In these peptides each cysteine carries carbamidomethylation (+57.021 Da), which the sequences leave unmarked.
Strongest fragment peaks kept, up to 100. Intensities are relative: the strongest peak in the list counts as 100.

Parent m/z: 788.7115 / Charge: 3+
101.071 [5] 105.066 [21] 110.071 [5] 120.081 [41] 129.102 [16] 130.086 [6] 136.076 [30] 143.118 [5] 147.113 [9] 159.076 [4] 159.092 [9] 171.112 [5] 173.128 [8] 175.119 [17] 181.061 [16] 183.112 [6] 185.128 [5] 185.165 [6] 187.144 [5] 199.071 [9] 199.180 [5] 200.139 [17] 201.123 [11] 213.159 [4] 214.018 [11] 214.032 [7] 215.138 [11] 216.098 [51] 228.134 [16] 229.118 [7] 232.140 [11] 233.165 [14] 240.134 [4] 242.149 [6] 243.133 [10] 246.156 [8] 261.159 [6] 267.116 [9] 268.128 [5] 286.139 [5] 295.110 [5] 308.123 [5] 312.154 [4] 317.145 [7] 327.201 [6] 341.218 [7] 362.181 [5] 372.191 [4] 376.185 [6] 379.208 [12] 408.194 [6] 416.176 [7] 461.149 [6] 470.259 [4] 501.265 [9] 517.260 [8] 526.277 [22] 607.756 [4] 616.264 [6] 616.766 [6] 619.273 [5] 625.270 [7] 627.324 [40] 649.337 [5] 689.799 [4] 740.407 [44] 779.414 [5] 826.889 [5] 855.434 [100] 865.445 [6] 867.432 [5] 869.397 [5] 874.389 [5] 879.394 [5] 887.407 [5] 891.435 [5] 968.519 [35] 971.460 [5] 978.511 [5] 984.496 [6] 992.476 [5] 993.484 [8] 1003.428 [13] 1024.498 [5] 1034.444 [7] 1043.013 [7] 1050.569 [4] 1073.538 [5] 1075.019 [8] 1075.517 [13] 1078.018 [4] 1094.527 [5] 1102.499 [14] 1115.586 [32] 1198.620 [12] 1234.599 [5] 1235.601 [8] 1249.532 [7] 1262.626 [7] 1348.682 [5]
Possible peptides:
#1 SQTGEQKDEVM[Oxidation]FIDLTFFGR (confident)
Mods: oxidation on M11 | Intensity explained: 61% | Bond coverage: 15 of 19 | Measured neutral mass: 2363.113 Da
Annotation: Imm-Q at 101.071 | Imm-F at 120.081 | int(TG) at 159.076 | y1+ at 175.119 | int(LT-CO) at 187.144 | b2-NH3+ at 199.071 | int(EV-CO) at 201.123 | int(LT) at 215.138 | b2+ at 216.098 | int(EV) at 229.118 | y2+ at 232.140 | int(FI-CO) at 233.165 | int(FI) at 261.159 | int(M[Oxidation]F-CO) at 267.116 | int(M[Oxidation]F) at 295.110 | b3+ at 317.145 | y3-NH3+ at 362.181 | int(FID) at 376.185 | y3+ at 379.208 | int(M[Oxidation]FI) at 408.194 | int(QTGE) at 416.176 | y4+ at 526.277 | b11-H2O++ at 616.264 | b11-H2O++ isotope at 616.766 | b11++ at 625.270 | y5+ at 627.324 | b12-H2O++ at 689.799 | y6+ at 740.407 | y7+ at 855.434 | y14++ at 867.432 | b15++ at 869.397 | b8+ at 874.389 | y8+ at 968.519 | b9+ at 1003.428 | y17++ at 1024.498 | y18-CH4SO++ at 1043.013 | y18++ at 1075.019 | y18++ isotope at 1075.517 | b10+ at 1102.499 | y9+ at 1115.586 | y10-CH4SO+ at 1198.620 | b11+ at 1249.532 | y10+ at 1262.626

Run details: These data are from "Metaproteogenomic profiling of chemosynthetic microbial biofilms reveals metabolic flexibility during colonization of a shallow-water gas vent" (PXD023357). Metaproteogenomic study of filamentous chemosynthetic microbial biofilms at a shallow-water CO2/H2S gas vent, comparing a young biofilm (grown 4 days on glass slides) with an established filament community on rocks. One sample of each stage was analysed by label-free metaproteomics, with metagenomes used for protein identification. Recorded for this sample: organism: microbial mat metagenome (Epsilon- and Gammaproteobacteria); material: filamentous microbial biofilm; setting: shallow-water marine gas vent, about 3 m depth; extract: total protein, Laemmli buffer and urea, in-gel trypsin digest; method: label-free nanoLC-MS/MS, C18, Q Exactive HF, data-dependent acquisition. Proteolysis was carried out with trypsin.